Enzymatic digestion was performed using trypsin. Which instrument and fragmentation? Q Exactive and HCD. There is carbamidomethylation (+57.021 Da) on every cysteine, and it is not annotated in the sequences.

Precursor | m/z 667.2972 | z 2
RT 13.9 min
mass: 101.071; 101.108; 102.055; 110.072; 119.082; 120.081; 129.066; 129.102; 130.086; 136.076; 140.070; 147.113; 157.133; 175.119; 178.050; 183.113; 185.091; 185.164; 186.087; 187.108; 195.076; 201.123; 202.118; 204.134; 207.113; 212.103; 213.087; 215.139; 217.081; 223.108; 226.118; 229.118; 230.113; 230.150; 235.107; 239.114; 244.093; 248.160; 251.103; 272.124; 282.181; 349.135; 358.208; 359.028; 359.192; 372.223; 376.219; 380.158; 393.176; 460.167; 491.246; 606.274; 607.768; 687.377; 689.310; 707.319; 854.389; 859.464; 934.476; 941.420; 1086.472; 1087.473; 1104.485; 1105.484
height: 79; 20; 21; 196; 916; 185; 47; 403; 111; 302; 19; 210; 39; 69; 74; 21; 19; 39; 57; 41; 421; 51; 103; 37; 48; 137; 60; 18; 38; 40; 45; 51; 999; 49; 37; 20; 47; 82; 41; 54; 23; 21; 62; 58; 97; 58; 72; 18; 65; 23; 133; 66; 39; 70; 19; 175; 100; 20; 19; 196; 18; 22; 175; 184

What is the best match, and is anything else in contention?
TQYSFTDDQTK - firm

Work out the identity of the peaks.
y1 at 147.11 | y2 at 248.16 | y3 at 376.22 | y4 at 491.25 | y5 at 606.27 | y6 at 707.32 | y7 at 854.39 | y8 at 941.42 | y9 at 1104.49 | b2 at 230.11 | b3 at 393.18 | y1-H2O at 129.10 | y1-NH3 at 130.09 | y2-H2O at 230.15 | y3-H2O at 358.21 | y3-NH3 at 359.19 | y6-H2O at 689.31 | y9-H2O at 1086.47 | y10-H2O++ at 607.77 | b2-H2O at 212.10 | b2-NH3 at 213.09 | a2 at 202.12 | internal SF-CO at 207.11 | internal TD at 217.08 | internal YS-CO at 223.11 | internal SF at 235.11 | internal DQ at 244.09 | internal YS at 251.10 | internal TDDQ at 460.17 | imm(Q) at 101.07 | imm(K) at 101.11 | imm(F) at 120.08 | imm(Y) at 136.08 | y9-H2O isotope at 1087.47 | y9 isotope at 1105.48

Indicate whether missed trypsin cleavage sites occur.
Missed sites: 0.

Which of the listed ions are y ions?
y1, y2, y3, y4, y5, y6, y7, y8 and y9.

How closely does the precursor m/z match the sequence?
Error -2.6 ppm vs. calculated m/z 667.2990.

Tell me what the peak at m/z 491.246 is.
The annotation at m/z 491.246 is y4, which stands for the last 4 residues (DQTK), charge 1+.